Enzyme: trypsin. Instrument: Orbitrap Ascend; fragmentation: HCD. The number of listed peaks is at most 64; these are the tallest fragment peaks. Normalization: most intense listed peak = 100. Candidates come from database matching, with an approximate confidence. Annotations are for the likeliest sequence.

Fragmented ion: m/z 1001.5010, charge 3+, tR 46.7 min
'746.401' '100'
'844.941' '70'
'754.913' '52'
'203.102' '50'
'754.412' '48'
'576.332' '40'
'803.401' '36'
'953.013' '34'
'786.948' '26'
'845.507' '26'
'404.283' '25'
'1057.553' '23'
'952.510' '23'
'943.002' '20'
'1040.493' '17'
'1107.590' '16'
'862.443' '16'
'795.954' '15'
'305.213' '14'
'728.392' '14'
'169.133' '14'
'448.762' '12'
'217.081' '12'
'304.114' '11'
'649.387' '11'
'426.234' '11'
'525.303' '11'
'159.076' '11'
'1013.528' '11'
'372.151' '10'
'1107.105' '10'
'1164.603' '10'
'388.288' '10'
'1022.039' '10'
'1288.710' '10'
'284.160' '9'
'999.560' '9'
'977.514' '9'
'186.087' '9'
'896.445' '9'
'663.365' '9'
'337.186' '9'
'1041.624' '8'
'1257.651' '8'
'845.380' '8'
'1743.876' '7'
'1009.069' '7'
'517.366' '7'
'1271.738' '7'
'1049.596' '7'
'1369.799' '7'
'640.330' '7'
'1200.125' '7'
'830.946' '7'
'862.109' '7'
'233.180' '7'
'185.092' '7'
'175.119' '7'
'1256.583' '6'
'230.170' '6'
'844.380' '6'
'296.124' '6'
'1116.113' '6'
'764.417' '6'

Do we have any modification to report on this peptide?
Yes, specifically a TMTpro tag on the N-terminus, phosphorylation on T5 and a TMTpro tag on K10.

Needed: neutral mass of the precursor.
Neutral mass = 3 × (m/z − 1.00728) = 3001.481 Da.

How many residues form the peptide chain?
A total of 24 residues.

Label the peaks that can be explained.
int. SA (159.076), y2-H2O (185.092), int. AN (186.087), y2 (203.102), int. SE (217.081), int. PVS (284.160), int. SES (304.114), intact tag (305.213), int. DANA (372.151), b1 (404.283), int. PVSAA (426.234), int. PVSAAV (525.303), b3 (576.332), int. SEK[TMTpro] (649.387), b4 (663.365), b5-H3PO4 (746.401), b10-H3PO4^2+ (795.954), b5 (844.380), b10^2+ (844.941), int. PVSEK[TMTpro] (845.507), b12^2+ (943.002), b13-H2O^2+ (977.514), b14-NH3^2+ (1013.528), b14^2+ (1022.039), b7 (1040.493), b15^2+ (1057.553), b17^2+ (1164.603), b18^2+ (1200.125), b9 (1256.583)

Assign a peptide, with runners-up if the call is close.
1. [TMTpro]-VGDST[Phospho]PVSEK[TMTpro]PVSAAVDANASESP, 98%

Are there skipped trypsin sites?
No missed sites.